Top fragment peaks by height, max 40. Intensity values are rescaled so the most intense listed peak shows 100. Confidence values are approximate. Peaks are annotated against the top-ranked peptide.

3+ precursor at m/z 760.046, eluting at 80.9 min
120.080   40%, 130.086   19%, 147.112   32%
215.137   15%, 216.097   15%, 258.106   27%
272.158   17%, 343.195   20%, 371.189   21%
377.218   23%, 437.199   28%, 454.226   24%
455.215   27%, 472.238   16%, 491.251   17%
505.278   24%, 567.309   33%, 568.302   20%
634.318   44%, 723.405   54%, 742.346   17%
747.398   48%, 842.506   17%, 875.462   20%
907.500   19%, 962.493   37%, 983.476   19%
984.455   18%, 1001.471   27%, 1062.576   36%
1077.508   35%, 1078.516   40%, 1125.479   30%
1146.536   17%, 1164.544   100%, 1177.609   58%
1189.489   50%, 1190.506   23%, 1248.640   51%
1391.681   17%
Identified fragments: 147.11 is y1 +K | 377.22 is y3 +MV | 505.28 is y4 +Q | 634.32 is y5 +E | 747.40 is y6 +I | 875.46 is y7 +Q | 962.49 is y8 +S | 1077.51 is y9 +D | 1164.54 is y10 +S | 1391.68 is y13 +GGL | 258.11 is b2 +QE | 371.19 is b3 +I | 472.24 is b4 +T | 1001.47 is b10 | 130.09 is y1-NH3 | 1146.54 is y10-H2O | 454.23 is b4-H2O | 455.22 is b4-NH3 | 567.31 is b5-H2O | 568.30 is b5-NH3 | 983.48 is b10-H2O | 984.46 is b10-NH3 | 343.20 is a3 | 215.14 is internal IT | 216.10 is internal QS | 1078.52 is y9 isotope
Peptide: QEITIQSSGGLSDSQIEQMVK
Confidence: very high
Alternative assignments: n/a
Calculated monoisotopic mass: 2277.1158 Da
Bonds covered: 14 of 20
Source protein: Heat shock protein (TGME49_251780, A0A125YYP6)
Protein positions: 597-617

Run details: The sample derives from Toxoplasma gondii ME49. Recorded for this sample: strain: ME49; extract: in-gel tryptic digest. Enzyme used for proteolysis: trypsin. Instrument | Orbitrap Eclipse.